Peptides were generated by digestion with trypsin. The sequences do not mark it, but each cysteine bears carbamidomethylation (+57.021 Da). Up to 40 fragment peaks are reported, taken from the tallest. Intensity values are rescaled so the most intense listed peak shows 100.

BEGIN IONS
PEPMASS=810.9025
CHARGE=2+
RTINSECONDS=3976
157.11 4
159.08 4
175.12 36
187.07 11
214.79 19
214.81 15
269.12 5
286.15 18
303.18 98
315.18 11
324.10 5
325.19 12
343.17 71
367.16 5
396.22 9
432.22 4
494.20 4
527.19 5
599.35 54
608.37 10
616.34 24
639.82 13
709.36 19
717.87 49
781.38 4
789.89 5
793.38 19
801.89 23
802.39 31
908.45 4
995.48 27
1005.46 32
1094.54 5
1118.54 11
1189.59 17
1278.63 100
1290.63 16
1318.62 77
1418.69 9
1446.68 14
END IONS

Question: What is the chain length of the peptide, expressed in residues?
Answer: Number of residues: 14.

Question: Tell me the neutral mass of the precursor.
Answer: 1619.790 Da, obtained as 2 × (m/z − 1.00728).

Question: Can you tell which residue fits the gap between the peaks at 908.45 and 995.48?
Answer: The interval measures 87.03 and matches serine (S), residue mass 87.03.

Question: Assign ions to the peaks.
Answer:
- 175.12: y(1)
- 303.18: y(2)
- 432.22: y(3)
- 616.34: y(5)
- 908.45: y(7)
- 995.48: y(8)
- 1094.54: y(9)
- 1278.63: y(11)
- 639.82: y(11)²⁺
- 717.87: y(12)²⁺
- 187.07: b(2)
- 343.17: b(3)
- 1005.46: b(9)
- 1118.54: b(10)
- 1189.59: b(11)
- 1318.62: b(12)
- 1446.68: b(13)
- 157.11: y(1)-H2O
- 286.15: y(2)-NH3
- 709.36: y(12)-NH3²⁺
- 159.08: a(2)
- 315.18: a(3)
- 1290.63: a(12)
- 1418.69: a(13)
- 801.89: parent-H2O²⁺
- 802.39: parent-NH3²⁺

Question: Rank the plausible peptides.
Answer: GERPSVSYELAEQR
P(correct): 0.99

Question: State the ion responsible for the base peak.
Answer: For m/z 1278.63, the assignment is y(11): the last 11 residues (PSVSYELAEQR), charge 1+.

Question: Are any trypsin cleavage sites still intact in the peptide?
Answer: There are none.

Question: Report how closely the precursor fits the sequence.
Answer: Computed m/z 810.9025, giving +0.1 ppm error.

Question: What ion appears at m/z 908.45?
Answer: The m/z 908.45 peak is y(7), meaning the last 7 residues (YELAEQR), charge 1+.